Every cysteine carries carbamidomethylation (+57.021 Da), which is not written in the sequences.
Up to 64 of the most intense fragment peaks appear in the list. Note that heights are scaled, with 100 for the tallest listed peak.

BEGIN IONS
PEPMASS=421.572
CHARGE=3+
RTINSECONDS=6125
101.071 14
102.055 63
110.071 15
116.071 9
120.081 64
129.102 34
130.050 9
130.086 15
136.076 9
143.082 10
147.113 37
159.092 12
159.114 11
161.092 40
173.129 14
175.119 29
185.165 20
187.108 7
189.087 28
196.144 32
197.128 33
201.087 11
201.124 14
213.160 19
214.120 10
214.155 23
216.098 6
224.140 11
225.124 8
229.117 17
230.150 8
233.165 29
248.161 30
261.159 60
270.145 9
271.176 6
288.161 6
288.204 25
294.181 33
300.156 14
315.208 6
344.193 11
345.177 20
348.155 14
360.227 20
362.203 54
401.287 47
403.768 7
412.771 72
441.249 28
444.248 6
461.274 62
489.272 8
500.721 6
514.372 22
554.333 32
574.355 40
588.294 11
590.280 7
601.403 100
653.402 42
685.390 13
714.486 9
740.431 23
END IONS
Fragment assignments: 147.113 [y1 +K], 248.161 [y2 +T], 362.203 [y3 +N], 461.274 [y4 +V], 574.355 [y5 +L], 261.159 [b2 +FL], 360.227 [b3 +V], 489.272 [b4 +E], 129.102 [y1-18], 130.086 [y1-17], 230.150 [y2-18], 116.071 [y2-17^2], 344.193 [y3-18], 345.177 [y3-17], 444.248 [y4-17], 685.390 [y6-18], 233.165 [a2], 300.156 [int(VEA)], 102.055 [imm(E)], 120.081 [imm(F)]
Likeliest peptide: FLVEAELVNTK
Estimated confidence: 99%
Alternative assignments: nothing close
Modified residues: none
Intensity explained: 40%
Precursor neutral mass: 1261.694 Da
Order not shown by the fragments: F1-L2, A5-E6

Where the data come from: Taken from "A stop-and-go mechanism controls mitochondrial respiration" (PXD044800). Sample source (organism): Saccharomyces cerevisiae. Recorded for this sample: material: mitochondria. Protein cleavage by trypsin. Measured on Orbitrap Exploris 480.